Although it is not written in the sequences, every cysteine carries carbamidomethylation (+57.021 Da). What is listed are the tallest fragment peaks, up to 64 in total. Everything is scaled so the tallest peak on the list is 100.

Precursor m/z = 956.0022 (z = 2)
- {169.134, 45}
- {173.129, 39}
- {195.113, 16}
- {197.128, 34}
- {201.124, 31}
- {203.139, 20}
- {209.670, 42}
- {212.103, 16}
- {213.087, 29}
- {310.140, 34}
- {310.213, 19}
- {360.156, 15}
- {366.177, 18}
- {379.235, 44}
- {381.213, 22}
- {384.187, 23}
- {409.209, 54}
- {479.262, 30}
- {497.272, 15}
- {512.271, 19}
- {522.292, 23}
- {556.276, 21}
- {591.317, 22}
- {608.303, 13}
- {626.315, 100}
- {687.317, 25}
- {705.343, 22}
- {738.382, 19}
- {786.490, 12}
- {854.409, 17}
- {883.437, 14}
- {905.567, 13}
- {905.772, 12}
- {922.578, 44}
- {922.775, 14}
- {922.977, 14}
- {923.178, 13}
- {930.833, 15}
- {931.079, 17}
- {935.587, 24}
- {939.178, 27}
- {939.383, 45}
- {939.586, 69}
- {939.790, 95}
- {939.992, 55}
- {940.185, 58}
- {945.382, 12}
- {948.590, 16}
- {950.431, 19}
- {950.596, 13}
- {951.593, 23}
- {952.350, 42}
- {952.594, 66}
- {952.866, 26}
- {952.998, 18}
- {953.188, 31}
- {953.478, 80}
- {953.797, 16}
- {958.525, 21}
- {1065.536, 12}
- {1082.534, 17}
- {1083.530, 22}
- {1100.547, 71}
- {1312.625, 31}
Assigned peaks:
203.14: y(2) +IA
958.53: y(9)
212.10: b(2) +NP
384.19: b(4) +AT
497.27: b(5) +L
626.32: b(6) +E
854.41: b(8) +PM
953.48: b(9) +V
1100.55: b(10) +F
1312.63: b(12) +PD
366.18: b(4)-H2O
479.26: b(5)-H2O
608.30: b(6)-H2O
1082.53: b(10)-H2O
310.14: internal PDP
310.21: internal PVI
360.16: internal FPD
409.21: internal PDPV
512.27: internal PATLE
522.29: internal PDPVI
687.32: internal PMVFPD
1083.53: b(10)-H2O 13C
Putative IDs:
  NPATLEPMVFPDPVISIA	99%
Calculated monoisotopic mass: 1909.9859 Da; Explained intensity: 36%; Backbone bonds with an ion: 9 of 17; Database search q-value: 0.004; Protein: Elongation factor G 1 (fusA, P28371); Taxon: Synechocystis sp.; Observed mass: 1909.990 Da; Termini: one end was not made by the enzyme

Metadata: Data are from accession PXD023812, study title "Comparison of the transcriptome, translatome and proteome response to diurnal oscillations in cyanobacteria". The sample comes from Synechocystis sp. PCC 6803 substr. GT-I. The sample was digested using trypsin. Instrument: Q Exactive HF; fragmentation: HCD.